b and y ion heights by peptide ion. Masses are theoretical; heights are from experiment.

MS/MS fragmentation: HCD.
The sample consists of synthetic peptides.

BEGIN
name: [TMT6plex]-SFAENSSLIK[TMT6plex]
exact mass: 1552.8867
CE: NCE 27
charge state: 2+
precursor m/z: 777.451
|peak_mz|I|assignment|
|---|---|---|
|317.202|36|b1|
|376.276|100|y1|
|464.271|29|b2|
|489.360|32|y2|
|535.308|26|b3|
|602.444|13|y3|
|664.350|39|b4|
|689.476|19|y4|
|865.425|13|b6|
|890.551|34|y6|
|952.457|17|b7|
|1019.593|21|y7|
|1065.541|30|b8|
|1090.631|14|y8|
|1178.625|37|b9|
|1237.699|19|y9|
END

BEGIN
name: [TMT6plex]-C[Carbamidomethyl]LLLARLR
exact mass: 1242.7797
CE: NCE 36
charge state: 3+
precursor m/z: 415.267
|peak_mz|I|assignment|
|---|---|---|
|175.119|100|y1|
|258.174|5|y4(2+)|
|288.203|16|y2|
|314.716|4|y5(2+)|
|371.258|4|y6(2+)|
|390.201|96|b1|
|427.800|11|y7(2+)|
|444.304|3|y3|
|478.799|16|b6(2+)|
|503.285|87|b2|
|515.341|12|y4|
|616.369|42|b3|
|628.425|11|y5|
|729.453|8|b4|
|741.509|8|y6|
|800.490|5|b5|
|854.593|6|y7|
END

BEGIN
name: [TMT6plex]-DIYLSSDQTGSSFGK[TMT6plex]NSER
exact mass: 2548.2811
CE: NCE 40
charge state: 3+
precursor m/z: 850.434
|peak_mz|I|assignment|
|---|---|---|
|175.119|40|y1|
|304.162|7|y2|
|345.197|100|b1|
|391.194|6|y3|
|431.751|3|y5(2+)|
|458.281|61|b2|
|460.262|4|y6(2+)|
|505.237|7|y4|
|533.796|4|y7(2+)|
|577.312|5|y8(2+)|
|620.828|5|y9(2+)|
|621.345|84|b3|
|649.339|6|y10(2+)|
|699.862|7|y11(2+)|
|734.429|43|b4|
|763.892|21|y12(2+)|
|821.461|21|b5|
|862.494|3|y5|
|864.921|3|y14(2+)|
|919.516|9|y6|
|964.979|5|y16(2+)|
|1023.520|35|b7|
|1046.511|4|y17(2+)|
|1066.584|8|y7|
|1103.053|4|y18(2+)|
|1123.571|5|b17(2+)|
|1151.578|6|b8|
|1153.616|8|y8|
|1188.092|5|b18(2+)|
|1240.648|6|y9|
|1252.626|2|b9|
|1297.670|16|y10|
|1398.718|9|y11|
|1526.776|5|y12|
|1641.803|3|y13|
|1815.867|2|y15|
END

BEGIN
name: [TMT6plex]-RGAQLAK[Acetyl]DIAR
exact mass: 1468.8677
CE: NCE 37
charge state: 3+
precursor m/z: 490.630
|peak_mz|I|assignment|
|---|---|---|
|175.119|54|y1|
|193.639|3|b1(2+)|
|222.150|4|b2(2+)|
|246.156|7|y2|
|257.669|4|b3(2+)|
|321.698|18|b4(2+)|
|322.690|7|y5(2+)|
|359.240|54|y3|
|378.240|14|b5(2+)|
|413.758|15|b6(2+)|
|474.267|27|y4|
|498.811|15|b7(2+)|
|514.330|14|b3|
|556.325|100|b8(2+)|
|612.867|8|b9(2+)|
|642.388|10|b4|
|644.373|30|y5|
|648.385|7|b10(2+)|
|715.410|32|y6|
|755.473|4|b5|
|826.510|9|b6|
|828.494|11|y7|
|956.552|2|y8|
|1111.642|3|b8|
END

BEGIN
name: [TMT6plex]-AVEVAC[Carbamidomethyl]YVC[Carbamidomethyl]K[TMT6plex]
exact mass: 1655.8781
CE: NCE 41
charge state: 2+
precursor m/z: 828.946
|peak_mz|I|assignment|
|---|---|---|
|301.207|84|b1|
|376.276|48|y1|
|400.276|47|b2|
|529.318|100|b3|
|536.306|39|y2|
|628.387|43|b4|
|635.375|21|y3|
|699.424|32|b5|
|798.438|6|y4|
|859.455|21|b6|
|958.469|6|y5|
|1022.518|10|b7|
|1029.506|13|y6|
END

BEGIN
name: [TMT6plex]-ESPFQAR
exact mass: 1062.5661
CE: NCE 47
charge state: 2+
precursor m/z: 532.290
|peak_mz|I|assignment|
|---|---|---|
|175.119|100|y1|
|246.156|11|y2|
|359.213|39|b1|
|446.245|98|b2|
|521.283|3|y4|
|543.298|8|b3|
|618.336|17|y5|
|690.366|26|b4|
|705.368|28|y6|
|818.425|7|b5|
END

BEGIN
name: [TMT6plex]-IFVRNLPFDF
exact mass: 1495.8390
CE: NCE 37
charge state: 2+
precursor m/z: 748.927
|peak_mz|I|assignment|
|---|---|---|
|166.086|4|y1|
|281.113|5|y2|
|343.254|19|b1|
|428.182|2|y3|
|430.271|18|b5(2+)|
|486.813|11|b6(2+)|
|490.323|14|b2|
|525.234|18|y4|
|535.340|12|b7(2+)|
|589.391|13|b3|
|608.874|11|b8(2+)|
|638.318|2|y5|
|666.387|100|b9(2+)|
|745.492|4|b4|
|859.535|6|b5|
|908.462|4|y7|
|972.619|6|b6|
|1007.531|11|y8|
|1154.599|23|y9|
|1216.740|1|b8|
|1331.767|1|b9|
END

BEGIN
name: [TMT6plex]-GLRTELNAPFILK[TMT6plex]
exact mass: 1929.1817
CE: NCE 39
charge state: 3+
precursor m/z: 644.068
|peak_mz|I|assignment|
|---|---|---|
|278.692|5|b3(2+)|
|287.192|2|b1|
|329.216|3|b4(2+)|
|376.276|79|y1|
|393.737|24|b5(2+)|
|400.276|4|b2|
|423.786|13|y5(2+)|
|450.279|8|b6(2+)|
|459.305|3|y6(2+)|
|489.360|100|y2|
|507.301|85|b7(2+)|
|542.819|56|b8(2+)|
|556.377|2|b3|
|591.346|41|b9(2+)|
|602.444|58|y3|
|664.880|61|b10(2+)|
|721.422|22|b11(2+)|
|749.512|36|y4|
|777.964|9|b12(2+)|
|786.467|6|b5|
|846.565|56|y5|
|899.551|5|b6|
|917.602|8|y6|
|1013.594|18|b7|
|1031.645|2|y7|
|1084.631|17|b8|
|1144.729|2|y8|
|1328.752|5|b10|
|1441.836|1|b11|
END

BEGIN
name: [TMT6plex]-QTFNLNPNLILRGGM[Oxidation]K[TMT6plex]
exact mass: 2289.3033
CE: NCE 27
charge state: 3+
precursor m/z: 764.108
|peak_mz|I|assignment|
|---|---|---|
|120.081|6|imm F|
|358.229|73|b1|
|376.276|53|y1|
|453.773|3|y6(2+)|
|459.276|33|b2|
|510.315|2|y7(2+)|
|566.857|3|y8(2+)|
|580.333|5|y3|
|606.345|27|b3|
|637.354|22|y4|
|672.405|20|y10(2+)|
|720.388|58|b4|
|729.427|17|y11(2+)|
|785.969|9|y12(2+)|
|793.455|3|y5|
|827.486|23|b12(2+)|
|833.472|44|b5|
|842.990|11|y13(2+)|
|906.539|8|y6|
|916.524|16|y14(2+)|
|947.515|100|b6|
|958.025|5|b15(2+)|
|967.048|38|y15(2+)|
|1044.568|5|b7|
|1158.610|11|b8|
|1271.695|9|b9|
|1343.803|6|y10|
|1384.779|6|b10|
|1497.863|5|b11|
|1915.042|6|b15|
END

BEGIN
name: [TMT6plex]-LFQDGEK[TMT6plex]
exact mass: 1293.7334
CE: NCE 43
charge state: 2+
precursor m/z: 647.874
|peak_mz|I|assignment|
|---|---|---|
|343.254|100|b1|
|376.276|59|y1|
|490.323|34|b2|
|505.318|8|y2|
|562.340|82|y3|
|618.381|18|b3|
|677.367|22|y4|
|733.408|34|b4|
|790.430|6|b5|
|805.425|11|y5|
|919.472|7|b6|
|952.494|17|y6|
END

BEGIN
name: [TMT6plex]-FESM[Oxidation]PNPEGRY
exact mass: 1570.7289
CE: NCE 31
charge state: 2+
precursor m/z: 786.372
|peak_mz|I|assignment|
|---|---|---|
|182.081|4|y1|
|338.182|7|y2|
|377.239|48|b1|
|395.204|99|y3|
|506.281|75|b2|
|593.313|58|b3|
|621.299|40|y5|
|695.835|25|b10(2+)|
|735.342|9|y6|
|740.349|61|b4|
|832.395|100|y7|
|951.444|45|b6|
|979.430|8|y8|
|1066.462|17|y9|
|1177.540|25|b8|
|1195.505|13|y10|
|1234.561|5|b9|
END

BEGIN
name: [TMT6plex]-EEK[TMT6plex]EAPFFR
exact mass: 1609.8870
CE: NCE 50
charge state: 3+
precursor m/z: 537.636
|peak_mz|I|assignment|
|---|---|---|
|175.119|100|y1|
|322.187|16|y2|
|359.213|38|b1|
|423.260|39|b3(2+)|
|469.256|5|y3|
|487.782|87|b4(2+)|
|523.300|23|b5(2+)|
|566.309|28|y4|
|571.827|3|b6(2+)|
|637.346|33|y5|
|766.388|6|y6|
|974.556|3|b4|
END

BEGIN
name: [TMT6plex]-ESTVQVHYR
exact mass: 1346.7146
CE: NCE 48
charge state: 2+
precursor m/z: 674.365
|peak_mz|I|assignment|
|---|---|---|
|175.119|74|y1|
|338.182|25|y2|
|359.213|49|b1|
|446.245|36|b2|
|475.241|23|y3|
|547.292|84|b3|
|574.310|12|y4|
|646.361|85|b4|
|774.419|100|b5|
|873.488|31|b6|
|989.516|14|y8|
END